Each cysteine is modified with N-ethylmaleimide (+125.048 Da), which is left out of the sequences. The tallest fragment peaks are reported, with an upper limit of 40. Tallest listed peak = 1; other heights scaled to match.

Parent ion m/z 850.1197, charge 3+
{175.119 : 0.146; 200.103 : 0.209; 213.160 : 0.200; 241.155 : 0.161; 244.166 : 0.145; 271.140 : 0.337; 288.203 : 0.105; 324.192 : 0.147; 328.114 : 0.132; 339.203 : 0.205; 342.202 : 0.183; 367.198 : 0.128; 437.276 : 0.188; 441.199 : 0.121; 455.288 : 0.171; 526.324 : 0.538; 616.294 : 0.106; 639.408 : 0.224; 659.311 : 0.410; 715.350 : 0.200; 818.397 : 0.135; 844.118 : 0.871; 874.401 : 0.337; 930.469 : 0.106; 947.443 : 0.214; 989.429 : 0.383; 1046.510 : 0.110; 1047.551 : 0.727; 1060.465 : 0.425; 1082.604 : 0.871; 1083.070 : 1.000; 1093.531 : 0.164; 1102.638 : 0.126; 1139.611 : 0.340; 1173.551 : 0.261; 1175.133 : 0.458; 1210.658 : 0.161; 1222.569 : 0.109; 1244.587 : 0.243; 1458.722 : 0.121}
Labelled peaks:
* 175.119 = y1 +R
* 288.203 = y2 +L
* 818.397 = y7
* 947.443 = y8 +E
* 1046.510 = y9 +V
* 715.350 = y13 2+
* 1047.551 = y19 2+
* 1083.070 = y20 2+ +A
* 1139.611 = y21 2+ +I
* 1175.133 = y22 2+ +A
* 1210.658 = y23 2+ +A
* 200.103 = b2 +QA
* 271.140 = b3 +A
* 367.198 = b4-NH3
* 1102.638 = b11-NH3
* 844.118 = precursor-H2O 3+
Suggested sequence: QAAIAGQLRPLPGQTVENTADELR
Match probability: 90%
Other candidates: none
Chemical formula: C108H182N34O37
Mass error: -1.3 ppm
Share of listed intensity explained: 47%
Cleavages seen: 11 of 23
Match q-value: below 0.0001
Measured neutral mass: 2547.337 Da
Order not fixed by the main ion series: G6-L11, P12-T15, N18-E22

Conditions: Sampled organism(s): Drosophila melanogaster. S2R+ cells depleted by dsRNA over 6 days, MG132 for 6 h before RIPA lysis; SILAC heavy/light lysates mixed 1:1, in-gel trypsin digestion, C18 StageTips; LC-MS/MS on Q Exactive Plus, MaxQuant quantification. Sample details: strain: S2R+; material: cells; genotype: control knockdown (lacZ dsRNA). Peptides were generated by digestion with trypsin. These are HCD spectra acquired on Q Exactive Plus.